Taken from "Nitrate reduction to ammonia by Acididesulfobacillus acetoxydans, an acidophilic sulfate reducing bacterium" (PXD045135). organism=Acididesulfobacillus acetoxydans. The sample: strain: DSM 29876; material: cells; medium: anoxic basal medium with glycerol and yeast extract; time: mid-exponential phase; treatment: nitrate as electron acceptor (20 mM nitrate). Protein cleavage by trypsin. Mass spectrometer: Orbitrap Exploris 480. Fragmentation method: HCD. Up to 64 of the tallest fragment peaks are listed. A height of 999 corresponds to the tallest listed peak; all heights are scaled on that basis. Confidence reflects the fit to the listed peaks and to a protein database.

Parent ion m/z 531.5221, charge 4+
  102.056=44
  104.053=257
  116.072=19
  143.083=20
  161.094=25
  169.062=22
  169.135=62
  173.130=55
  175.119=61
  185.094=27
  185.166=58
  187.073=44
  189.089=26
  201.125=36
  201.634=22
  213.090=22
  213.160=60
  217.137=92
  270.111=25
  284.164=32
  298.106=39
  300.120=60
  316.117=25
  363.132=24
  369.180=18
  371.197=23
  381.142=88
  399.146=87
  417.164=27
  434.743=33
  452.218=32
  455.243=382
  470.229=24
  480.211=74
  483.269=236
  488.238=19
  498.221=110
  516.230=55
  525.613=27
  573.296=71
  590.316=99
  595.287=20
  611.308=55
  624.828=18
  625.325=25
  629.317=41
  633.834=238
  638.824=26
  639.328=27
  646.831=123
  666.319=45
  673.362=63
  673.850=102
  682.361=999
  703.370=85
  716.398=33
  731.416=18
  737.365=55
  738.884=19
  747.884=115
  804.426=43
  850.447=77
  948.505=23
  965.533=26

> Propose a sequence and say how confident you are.
EGETVIMPSDVPHSLEARR
ID confidence: very strong, 99%

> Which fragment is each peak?
y(1) +R 175.119; y(3)(2+) +AR 201.634; y(6) +SLE 731.416; y(7)(2+) +H 434.743; y(8) +P 965.533; y(8)(2+) 483.269; y(10)(2+) +DV 590.316; y(11)(2+) +S 633.834; y(12)(2+) +P 682.361; y(12)(3+) 455.243; y(13)(2+) +M 747.884; y(14)(2+) +I 804.426; b(2) +EG 187.073; b(3) +E 316.117; b(4) +T 417.164; b(5) +V 516.230; b(6) +I 629.317; y(8)-17 948.505; y(11)-18(2+) 624.828; y(11)-17(2+) 625.325; y(12)-18(2+) 673.362; y(12)-17(2+) 673.850; y(13)-18(2+) 738.884; b(2)-18 169.062; b(3)-18 298.106; b(5)-18 498.221; b(6)-18 611.308; a(1) 102.056; a(5) 488.238; internal TV-28 173.130; internal PS 185.094; internal VI-28 185.166; internal TV 201.125; internal VI 213.160; internal PSD 300.120; imm. M 104.053

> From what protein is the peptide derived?
Cupin domain protein (DEACI_0772, A0A8S0W3G4), residues 82 to 100.

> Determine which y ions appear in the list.
y1, y3, y6, y7, y8, y10, y11, y12, y13 and y14.

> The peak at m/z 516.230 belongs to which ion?
The ion observed at m/z 516.230 is b(5). It represents the first 5 residues (EGETV), charge 1+.

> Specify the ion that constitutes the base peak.
The annotation at m/z 682.361 is y(12)(2+), which stands for the last 12 residues (PSDVPHSLEARR), charge 2+.